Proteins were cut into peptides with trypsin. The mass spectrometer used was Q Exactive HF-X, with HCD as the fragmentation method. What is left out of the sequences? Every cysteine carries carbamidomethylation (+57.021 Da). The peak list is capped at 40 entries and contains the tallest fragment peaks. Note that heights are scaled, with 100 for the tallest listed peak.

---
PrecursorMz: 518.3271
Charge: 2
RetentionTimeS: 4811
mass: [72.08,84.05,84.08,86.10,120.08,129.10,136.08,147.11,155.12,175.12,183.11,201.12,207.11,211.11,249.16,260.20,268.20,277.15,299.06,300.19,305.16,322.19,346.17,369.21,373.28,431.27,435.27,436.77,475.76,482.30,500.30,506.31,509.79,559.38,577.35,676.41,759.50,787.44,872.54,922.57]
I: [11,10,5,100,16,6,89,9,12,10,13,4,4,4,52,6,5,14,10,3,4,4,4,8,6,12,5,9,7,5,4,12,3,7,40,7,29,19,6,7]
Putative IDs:
1. LYSLSVLLK | 0.99
Precursor error: +2.0 ppm
Matched intensity: 63%
Backbone bonds with an ion: 6 of 8
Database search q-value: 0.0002
Order not shown by the fragments: S3-L4, S5-V6
Peak annotations: 147.11 is y1+, 260.20 is y2+, 373.28 is y3+, 559.38 is y5+, 759.50 is y7+, 922.57 is y8+, 277.15 is b2+, 129.10 is y1-H2O+, 346.17 is b3-H2O+, 249.16 is a2+, 183.11 is internal SL-H2O, 201.12 is internal SL, 300.19 is internal LSV, 72.08 is immonium V, 84.08 is immonium K-NH3, 86.10 is immonium L/I, 136.08 is immonium Y